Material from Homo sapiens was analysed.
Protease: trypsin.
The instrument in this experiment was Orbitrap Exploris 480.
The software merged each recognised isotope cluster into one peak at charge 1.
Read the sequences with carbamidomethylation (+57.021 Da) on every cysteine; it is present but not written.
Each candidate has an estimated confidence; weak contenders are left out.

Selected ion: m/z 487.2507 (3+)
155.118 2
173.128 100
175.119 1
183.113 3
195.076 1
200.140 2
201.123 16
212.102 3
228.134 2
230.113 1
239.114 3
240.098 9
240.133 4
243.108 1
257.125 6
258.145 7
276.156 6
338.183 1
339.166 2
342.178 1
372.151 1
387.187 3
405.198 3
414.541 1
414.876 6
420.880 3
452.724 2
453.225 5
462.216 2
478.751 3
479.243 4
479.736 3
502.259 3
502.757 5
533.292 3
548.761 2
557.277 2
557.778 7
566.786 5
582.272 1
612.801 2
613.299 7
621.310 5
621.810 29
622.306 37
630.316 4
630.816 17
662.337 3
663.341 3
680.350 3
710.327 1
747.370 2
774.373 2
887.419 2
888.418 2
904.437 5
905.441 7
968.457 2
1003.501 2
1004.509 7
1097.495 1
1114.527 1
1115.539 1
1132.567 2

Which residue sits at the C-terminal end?
Lysine, i.e. K.

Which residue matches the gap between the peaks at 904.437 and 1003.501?
Observed 99.064, residue mass 99.068, matched to valine (V).

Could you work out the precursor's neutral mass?
1458.730 Da, obtained as 3 × (m/z − 1.00728).

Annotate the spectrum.
a2 at 173.128, b2 at 201.123, y2-H2O at 258.145, y9-NH3++ at 557.778, y2 at 276.156, internal-QQ at 257.125, y7 at 904.437, y10-H2O++ at 621.310, y10++ at 630.316, y3-H2O at 387.187, y3 at 405.198, b2-H2O at 183.113, y4 at 533.292, y5 at 662.337, y8++ at 502.259, y8 at 1003.501, y7++ at 452.724, internal-VQ at 228.134, y9-H2O++ at 557.277, internal-VQ-CO at 200.140, y7-NH3 at 887.419, y9-NH3 13C at 1115.539, internal-QVN at 342.178, internal-NQE at 372.151, internal-NQ at 243.108, y9-NH3 at 1114.527

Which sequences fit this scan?
TVQQVNQEKQ(deam)EK (99%)

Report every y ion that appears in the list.
y2, y3, y4, y5, y7, y8 and y10.